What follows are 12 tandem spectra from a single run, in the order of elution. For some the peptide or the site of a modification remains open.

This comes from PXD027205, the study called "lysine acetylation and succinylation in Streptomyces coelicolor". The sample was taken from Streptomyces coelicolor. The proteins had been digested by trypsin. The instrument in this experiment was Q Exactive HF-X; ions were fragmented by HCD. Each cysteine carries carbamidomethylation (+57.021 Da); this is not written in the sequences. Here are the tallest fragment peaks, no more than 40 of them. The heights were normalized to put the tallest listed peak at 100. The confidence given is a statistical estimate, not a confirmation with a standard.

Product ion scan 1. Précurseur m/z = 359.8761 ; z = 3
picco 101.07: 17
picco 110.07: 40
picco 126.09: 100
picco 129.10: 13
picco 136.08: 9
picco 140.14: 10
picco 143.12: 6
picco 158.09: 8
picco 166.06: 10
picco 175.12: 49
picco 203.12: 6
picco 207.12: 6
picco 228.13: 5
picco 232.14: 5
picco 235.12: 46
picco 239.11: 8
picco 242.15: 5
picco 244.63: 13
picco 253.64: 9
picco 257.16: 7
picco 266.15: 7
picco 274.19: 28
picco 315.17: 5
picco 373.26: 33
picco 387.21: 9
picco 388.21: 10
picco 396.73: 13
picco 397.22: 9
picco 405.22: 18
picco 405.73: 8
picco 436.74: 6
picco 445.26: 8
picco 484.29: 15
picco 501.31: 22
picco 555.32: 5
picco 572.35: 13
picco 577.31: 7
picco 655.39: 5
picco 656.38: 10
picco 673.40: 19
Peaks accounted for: imm(Q) = 101.07 | imm(H) = 110.07 | imm(K(ac)-NH3) = 126.09 | a1 = 143.12 | y1-NH3 = 158.09 | y1 = 175.12 | b3^2 = 203.12 | internal PH-CO = 207.12 | internal QV = 228.13 | internal PH = 235.12 | internal HT = 239.11 | b4-H2O^2 = 244.63 | b4^2 = 253.64 | y2-NH3 = 257.16 | y2 = 274.19 | y3 = 373.26 | b3-H2O = 387.21 | y7-H2O^2 = 396.73 | y7-NH3^2 = 397.22 | b3 = 405.22 | y7^2 = 405.73 | y8-H2O^2 = 445.26 | y4-NH3 = 484.29 | y4 = 501.31 | y5-NH3 = 555.32 | y5 = 572.35 | b5 = 577.31 | y6-H2O = 655.39 | y6-NH3 = 656.38 | y6 = 673.40
Sequence: K(+42.01)PHTAQVVR (confidence 99%)
Share of listed intensity explained: 87% | Bond coverage: 7 of 8

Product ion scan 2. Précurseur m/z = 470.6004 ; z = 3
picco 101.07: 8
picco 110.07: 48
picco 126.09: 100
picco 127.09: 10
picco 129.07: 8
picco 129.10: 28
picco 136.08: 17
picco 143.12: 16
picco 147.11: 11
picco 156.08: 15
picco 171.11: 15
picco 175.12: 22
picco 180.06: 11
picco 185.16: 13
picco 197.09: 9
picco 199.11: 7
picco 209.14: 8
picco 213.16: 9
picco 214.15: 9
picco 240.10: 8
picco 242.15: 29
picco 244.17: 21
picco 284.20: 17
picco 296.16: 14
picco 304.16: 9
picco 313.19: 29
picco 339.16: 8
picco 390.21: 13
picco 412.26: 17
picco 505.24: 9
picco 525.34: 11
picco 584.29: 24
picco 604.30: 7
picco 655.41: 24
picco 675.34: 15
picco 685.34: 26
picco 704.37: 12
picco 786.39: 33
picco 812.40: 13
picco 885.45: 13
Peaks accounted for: imm(Q) = 101.07 | imm(H) = 110.07 | imm(K(ac)-NH3) = 126.09 | imm(K(ac)) = 143.12 | y1 = 175.12 | a2 = 214.15 | b2 = 242.15 | internal AVI = 284.20 | b3-NH3 = 296.16 | b3 = 313.19 | b4 = 412.26 | b5 = 525.34 | y5 = 584.29 | y6 = 685.34 | y7 = 786.39 | y8 = 885.45
Sequence: AK(+42.01)AVIVTTGSQHR (confidence 98%)
Share of listed intensity explained: 58% | Bond coverage: 8 of 12

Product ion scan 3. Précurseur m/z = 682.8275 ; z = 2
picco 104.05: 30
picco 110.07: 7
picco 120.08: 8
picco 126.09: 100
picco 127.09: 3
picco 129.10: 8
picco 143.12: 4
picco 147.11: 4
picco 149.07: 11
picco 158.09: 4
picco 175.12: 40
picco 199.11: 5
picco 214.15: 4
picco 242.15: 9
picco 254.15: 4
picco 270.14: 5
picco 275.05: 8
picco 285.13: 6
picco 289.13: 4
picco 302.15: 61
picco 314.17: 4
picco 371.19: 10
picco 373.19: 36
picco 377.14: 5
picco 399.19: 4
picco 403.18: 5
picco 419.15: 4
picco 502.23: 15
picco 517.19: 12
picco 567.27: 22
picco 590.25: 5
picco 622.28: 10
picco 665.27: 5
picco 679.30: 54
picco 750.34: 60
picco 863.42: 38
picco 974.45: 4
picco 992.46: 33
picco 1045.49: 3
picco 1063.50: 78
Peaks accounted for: imm(M) = 104.05 | imm(K(ac)-NH3) = 126.09 | imm(K(ac)) = 143.12 | y1-NH3 = 158.09 | y1 = 175.12 | internal K(+42.01)A-CO = 214.15 | internal K(+42.01)A = 242.15 | b2-NH3 = 285.13 | b2 = 302.15 | internal AEL = 314.17 | internal K(+42.01)AE = 371.19 | b3 = 373.19 | b4 = 502.23 | y6 = 622.28 | y7 = 679.30 | y8 = 750.34 | y9 = 863.42 | y10-H2O = 974.45 | y10 = 992.46 | y11-H2O = 1045.49 | y11 = 1063.50
Sequence: MK(+42.01)AELAGGSTSDR (confidence 99%)
Share of listed intensity explained: 82% | Bond coverage: 7 of 12

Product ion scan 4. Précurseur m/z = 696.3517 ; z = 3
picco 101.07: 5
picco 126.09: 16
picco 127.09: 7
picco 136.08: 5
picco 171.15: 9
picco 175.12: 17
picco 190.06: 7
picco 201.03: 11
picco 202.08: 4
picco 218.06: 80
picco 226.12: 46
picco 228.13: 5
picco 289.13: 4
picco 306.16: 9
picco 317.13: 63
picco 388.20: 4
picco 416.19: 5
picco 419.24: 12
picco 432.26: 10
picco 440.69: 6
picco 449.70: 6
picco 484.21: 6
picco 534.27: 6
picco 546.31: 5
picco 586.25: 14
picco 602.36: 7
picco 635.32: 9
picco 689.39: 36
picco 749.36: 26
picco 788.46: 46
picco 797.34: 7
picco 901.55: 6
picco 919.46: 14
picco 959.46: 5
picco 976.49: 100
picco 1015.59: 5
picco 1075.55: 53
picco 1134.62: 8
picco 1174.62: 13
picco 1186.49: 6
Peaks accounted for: imm(K(ac)-NH3) = 126.09 | y1 = 175.12 | y4 = 432.26 | b8-H2O^2 = 440.69 | b8^2 = 449.70 | b9-H2O^2 = 484.21 | b5 = 586.25 | y5 = 602.36 | y6 = 689.39 | y7 = 788.46 | b7 = 797.34 | y8 = 901.55 | y9 = 1015.59 | b11 = 1186.49
Sequence: MVHM(+15.99)APNTSSNIVSK(+42.01)SVAR (confidence 65%); M(+15.99)VHMAPNTSSNIVSK(+42.01)SVAR (confidence 35%)

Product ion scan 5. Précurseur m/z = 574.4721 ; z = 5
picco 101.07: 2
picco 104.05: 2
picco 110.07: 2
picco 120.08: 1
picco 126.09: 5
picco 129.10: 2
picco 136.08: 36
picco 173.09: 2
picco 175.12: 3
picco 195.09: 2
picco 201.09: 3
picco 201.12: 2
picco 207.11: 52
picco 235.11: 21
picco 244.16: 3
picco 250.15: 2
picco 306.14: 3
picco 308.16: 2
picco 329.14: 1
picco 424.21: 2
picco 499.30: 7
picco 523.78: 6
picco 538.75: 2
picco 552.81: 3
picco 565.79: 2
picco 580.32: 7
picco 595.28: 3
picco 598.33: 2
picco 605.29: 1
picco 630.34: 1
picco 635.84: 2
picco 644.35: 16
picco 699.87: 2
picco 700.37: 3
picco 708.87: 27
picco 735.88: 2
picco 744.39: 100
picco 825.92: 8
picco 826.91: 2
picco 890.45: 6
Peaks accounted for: imm(Q) = 101.07 | imm(H) = 110.07 | imm(F) = 120.08 | imm(K(ac)-NH3) = 126.09 | imm(Y) = 136.08 | y1 = 175.12 | b2 = 195.09 | b8^2 = 424.21 | y8^2 = 538.75 | y9^2 = 595.28 | b11^2 = 605.29
Sequence: GHVETVHSFTNDQNLLDNYHK(+42.01)SDR (confidence 90%)
Share of listed intensity explained: 17% | Bond coverage: 6 of 23

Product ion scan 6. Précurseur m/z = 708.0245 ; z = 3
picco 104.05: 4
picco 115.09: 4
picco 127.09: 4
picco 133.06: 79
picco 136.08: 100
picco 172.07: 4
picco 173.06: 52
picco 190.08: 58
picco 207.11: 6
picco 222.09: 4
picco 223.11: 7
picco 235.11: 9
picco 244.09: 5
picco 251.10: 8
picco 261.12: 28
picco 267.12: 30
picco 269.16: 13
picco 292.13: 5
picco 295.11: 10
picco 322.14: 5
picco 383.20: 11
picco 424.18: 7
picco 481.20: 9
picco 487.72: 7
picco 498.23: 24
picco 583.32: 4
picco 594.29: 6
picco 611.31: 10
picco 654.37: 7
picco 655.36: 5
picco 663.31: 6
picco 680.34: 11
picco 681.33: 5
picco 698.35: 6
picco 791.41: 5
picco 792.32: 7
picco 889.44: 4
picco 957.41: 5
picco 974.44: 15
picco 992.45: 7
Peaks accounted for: imm(M) = 104.05 | y5 = 654.37 | y14^2 = 791.41
Sequence: IGPGTDPSSEM(+15.99)GPLITK(+42.01)AHR (confidence 60%); anything else (confidence 40%)

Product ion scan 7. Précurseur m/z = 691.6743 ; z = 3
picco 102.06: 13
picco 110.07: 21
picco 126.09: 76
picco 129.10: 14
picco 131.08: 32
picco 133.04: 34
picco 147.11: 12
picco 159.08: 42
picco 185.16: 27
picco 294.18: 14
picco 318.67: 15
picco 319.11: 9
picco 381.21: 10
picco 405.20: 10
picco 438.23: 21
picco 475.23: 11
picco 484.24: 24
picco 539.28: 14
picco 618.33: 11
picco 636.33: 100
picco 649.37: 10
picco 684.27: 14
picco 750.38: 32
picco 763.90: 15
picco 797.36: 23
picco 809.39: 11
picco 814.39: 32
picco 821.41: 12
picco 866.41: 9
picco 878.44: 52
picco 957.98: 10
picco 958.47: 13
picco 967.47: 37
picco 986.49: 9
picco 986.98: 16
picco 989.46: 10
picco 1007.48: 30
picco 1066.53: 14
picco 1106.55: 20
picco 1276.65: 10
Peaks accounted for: imm(E) = 102.06 | imm(H) = 110.07 | imm(K(ac)-NH3) = 126.09 | y1-H2O = 129.10 | a2 = 131.08 | imm(C(cam)) = 133.04 | y1 = 147.11 | b2 = 159.08 | y2 = 294.18 | y6^2 = 318.67 | b3 = 319.11 | y3 = 381.21 | y4 = 438.23 | b8-H2O^2 = 475.23 | b8^2 = 484.24 | y5 = 539.28 | y6-H2O = 618.33 | y6 = 636.33 | b6 = 684.27 | y7 = 750.38 | y14^2 = 763.90 | b7 = 797.36 | b15-H2O^2 = 809.39 | y8 = 821.41 | y9 = 878.44 | y17^2 = 957.98 | y17^2 13C = 958.47 | b8 = 967.47 | y18^2 = 986.49 | y18^2 13C = 986.98 | y10-H2O = 989.46 | y10 = 1007.48 | b9 = 1066.53 | y11 = 1106.55 | y12 = 1276.65
Sequence: TGCEVHLK(+42.01)VEGANPTGSFK (confidence 99%)
Share of listed intensity explained: 90% | Bond coverage: 17 of 18

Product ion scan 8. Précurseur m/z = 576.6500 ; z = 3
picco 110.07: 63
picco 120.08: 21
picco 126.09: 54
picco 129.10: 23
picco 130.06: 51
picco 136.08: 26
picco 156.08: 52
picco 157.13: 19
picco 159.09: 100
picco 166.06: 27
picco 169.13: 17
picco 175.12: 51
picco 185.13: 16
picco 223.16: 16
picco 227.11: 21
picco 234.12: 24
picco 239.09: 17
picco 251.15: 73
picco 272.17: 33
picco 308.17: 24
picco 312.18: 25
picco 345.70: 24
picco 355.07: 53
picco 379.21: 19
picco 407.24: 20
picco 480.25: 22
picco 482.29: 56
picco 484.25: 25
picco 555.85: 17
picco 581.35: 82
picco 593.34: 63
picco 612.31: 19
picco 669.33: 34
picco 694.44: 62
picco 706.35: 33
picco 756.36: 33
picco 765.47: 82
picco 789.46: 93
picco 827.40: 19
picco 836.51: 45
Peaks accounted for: imm(H) = 110.07 | imm(K(ac)-NH3) = 126.09 | internal AL-CO = 157.13 | imm(W) = 159.09 | y1 = 175.12 | internal AL = 185.13 | a2 = 223.16 | b2 = 251.15 | internal K(+42.01)H = 308.17 | y2 = 312.18 | b3 = 379.21 | internal VK(+42.01)H = 407.24 | b4 = 480.25 | y3 = 482.29 | y4 = 581.35 | y5 = 694.44 | b6 = 706.35 | y6 = 765.47 | y7 = 836.51
Sequence: LHQTPEWAALVK(+42.01)HR (confidence 99%)
Share of listed intensity explained: 55% | Bond coverage: 11 of 13

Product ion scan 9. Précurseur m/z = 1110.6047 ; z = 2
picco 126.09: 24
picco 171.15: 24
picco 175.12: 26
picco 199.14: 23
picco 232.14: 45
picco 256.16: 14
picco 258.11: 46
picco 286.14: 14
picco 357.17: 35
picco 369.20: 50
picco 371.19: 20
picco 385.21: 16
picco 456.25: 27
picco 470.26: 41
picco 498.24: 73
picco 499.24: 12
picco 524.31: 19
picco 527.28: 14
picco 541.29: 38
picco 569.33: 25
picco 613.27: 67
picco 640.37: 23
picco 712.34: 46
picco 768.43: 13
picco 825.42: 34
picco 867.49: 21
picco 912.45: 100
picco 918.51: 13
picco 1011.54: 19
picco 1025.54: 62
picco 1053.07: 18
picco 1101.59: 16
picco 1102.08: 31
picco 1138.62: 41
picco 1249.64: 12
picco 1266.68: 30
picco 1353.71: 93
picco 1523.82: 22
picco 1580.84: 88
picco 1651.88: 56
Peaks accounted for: imm(K(ac)-NH3) = 126.09 | a2 = 171.15 | y1 = 175.12 | b2 = 199.14 | y2 = 232.14 | b3 = 256.16 | internal GEA = 258.11 | internal VGE = 286.14 | internal VGEA = 357.17 | y3 = 369.20 | internal GEAL = 371.19 | b4 = 385.21 | b5 = 456.25 | y4 = 498.24 | b6 = 569.33 | y5 = 613.27 | b7 = 640.37 | y6 = 712.34 | y7 = 825.42 | b9 = 867.49 | y8 = 912.45 | y17^2 = 918.51 | y19^2 = 1011.54 | y9 = 1025.54 | prec-H2O^2 = 1101.59 | prec-NH3^2 = 1102.08 | y10 = 1138.62 | y11 = 1266.68 | y12 = 1353.71 | y13 = 1523.82 | y14 = 1580.84 | y15 = 1651.88
Sequence: VVGEALAGK(+42.01)SQLLSLVDEHGR (confidence 99%)
Share of listed intensity explained: 88% | Bond coverage: 19 of 20

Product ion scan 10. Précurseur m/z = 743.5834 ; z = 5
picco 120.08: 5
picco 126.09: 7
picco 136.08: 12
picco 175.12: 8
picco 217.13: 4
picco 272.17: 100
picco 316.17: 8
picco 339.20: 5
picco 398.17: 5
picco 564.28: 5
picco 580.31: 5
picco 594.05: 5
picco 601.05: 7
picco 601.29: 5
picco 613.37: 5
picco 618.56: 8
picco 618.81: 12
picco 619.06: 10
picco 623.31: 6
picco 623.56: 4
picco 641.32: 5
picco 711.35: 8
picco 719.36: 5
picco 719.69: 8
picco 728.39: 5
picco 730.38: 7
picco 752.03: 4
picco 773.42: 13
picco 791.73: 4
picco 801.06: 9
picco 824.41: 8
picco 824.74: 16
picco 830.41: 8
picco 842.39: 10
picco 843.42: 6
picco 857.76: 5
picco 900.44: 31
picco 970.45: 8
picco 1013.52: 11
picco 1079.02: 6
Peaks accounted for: imm(F) = 120.08 | imm(K(ac)-NH3) = 126.09 | y1 = 175.12 | y2 = 272.17 | internal PFA = 316.17 | b4 = 398.17 | y5 = 613.37 | y6 = 728.39 | b24^3 = 830.41 | y7 = 843.42 | y8 = 900.44 | y9 = 1013.52 | b21-NH3^2 = 1079.02
Sequence: QGDPK(+42.01)GLGHAVLCAAPHVGHEPFAVLLGDDLIDPR (confidence 90%)
Share of listed intensity explained: 51% | Bond coverage: 9 of 34

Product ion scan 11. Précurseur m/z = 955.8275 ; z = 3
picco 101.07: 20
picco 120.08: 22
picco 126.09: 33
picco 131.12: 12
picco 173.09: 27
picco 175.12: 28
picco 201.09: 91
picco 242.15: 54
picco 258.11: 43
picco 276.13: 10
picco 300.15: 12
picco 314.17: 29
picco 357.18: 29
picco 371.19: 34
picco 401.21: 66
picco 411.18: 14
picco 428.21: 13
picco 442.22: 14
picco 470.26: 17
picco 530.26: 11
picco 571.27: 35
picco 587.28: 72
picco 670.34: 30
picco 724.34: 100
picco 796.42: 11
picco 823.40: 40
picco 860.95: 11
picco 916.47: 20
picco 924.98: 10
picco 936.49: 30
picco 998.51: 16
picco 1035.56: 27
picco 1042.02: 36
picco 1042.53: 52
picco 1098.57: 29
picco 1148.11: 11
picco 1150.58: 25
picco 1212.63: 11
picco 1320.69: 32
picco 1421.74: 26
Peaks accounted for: imm(Q) = 101.07 | imm(F) = 120.08 | imm(K(ac)-NH3) = 126.09 | a2 = 173.09 | y1 = 175.12 | b2 = 201.09 | internal IQ = 242.15 | internal QE = 258.11 | internal FQ = 276.13 | internal EK(+42.01) = 300.15 | b3 = 314.17 | internal QEV = 357.18 | internal EIQ = 371.19 | y3 = 401.21 | internal QEK(+42.01) = 428.21 | internal IQEV = 470.26 | y4 = 530.26 | b5 = 571.27 | y5 = 587.28 | b6 = 670.34 | y6 = 724.34 | y14^2 = 796.42 | y7 = 823.40 | y15^2 = 860.95 | y16-NH3^2 = 916.47 | y16^2 = 924.98 | y8 = 936.49 | y17^2 = 998.51 | y9 = 1035.56 | y18^2 = 1042.02 | y18^2 13C = 1042.53 | y19^2 = 1098.57 | y20^2 = 1148.11 | y10 = 1150.58 | y21^2 = 1212.63 | y12 = 1320.69 | y13 = 1421.74
Sequence: AEIQEVISFQEK(+42.01)TGLDVLVHGEPER (confidence 99%)
Share of listed intensity explained: 97% | Bond coverage: 21 of 24

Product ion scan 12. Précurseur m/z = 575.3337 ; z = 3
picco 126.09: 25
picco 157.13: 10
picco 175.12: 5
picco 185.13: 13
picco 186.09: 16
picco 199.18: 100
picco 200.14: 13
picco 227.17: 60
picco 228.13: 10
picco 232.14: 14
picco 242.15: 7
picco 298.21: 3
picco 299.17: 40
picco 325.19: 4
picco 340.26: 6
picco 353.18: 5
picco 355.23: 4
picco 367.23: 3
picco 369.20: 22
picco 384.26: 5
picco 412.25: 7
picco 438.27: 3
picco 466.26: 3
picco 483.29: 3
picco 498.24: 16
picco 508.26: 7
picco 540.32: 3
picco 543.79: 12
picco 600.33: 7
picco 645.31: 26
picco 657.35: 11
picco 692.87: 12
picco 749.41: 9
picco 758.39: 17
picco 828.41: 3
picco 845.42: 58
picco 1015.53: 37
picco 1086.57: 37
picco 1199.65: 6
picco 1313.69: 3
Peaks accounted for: imm(K(ac)-NH3) = 126.09 | internal LA-CO = 157.13 | y1 = 175.12 | internal LA = 185.13 | internal AN = 186.09 | a2 = 199.18 | internal NL-CO = 200.14 | b2 = 227.17 | internal NL = 228.13 | y2 = 232.14 | internal AK(+42.01) = 242.15 | internal LLA = 298.21 | internal LAN = 299.17 | b3 = 340.26 | internal LAK(+42.01) = 355.23 | y3 = 369.20 | internal LLAN = 412.25 | y4 = 498.24 | y9^2 = 543.79 | y10^2 = 600.33 | y5 = 645.31 | y11^2 = 657.35 | y12^2 = 692.87 | y13^2 = 749.41 | y6 = 758.39 | y7 = 845.42 | y8 = 1015.53 | y9 = 1086.57 | y10 = 1199.65 | y11 = 1313.69
Sequence: LLLANLAK(+42.01)SLFEHGR (confidence 99%)
Share of listed intensity explained: 94% | Bond coverage: 13 of 14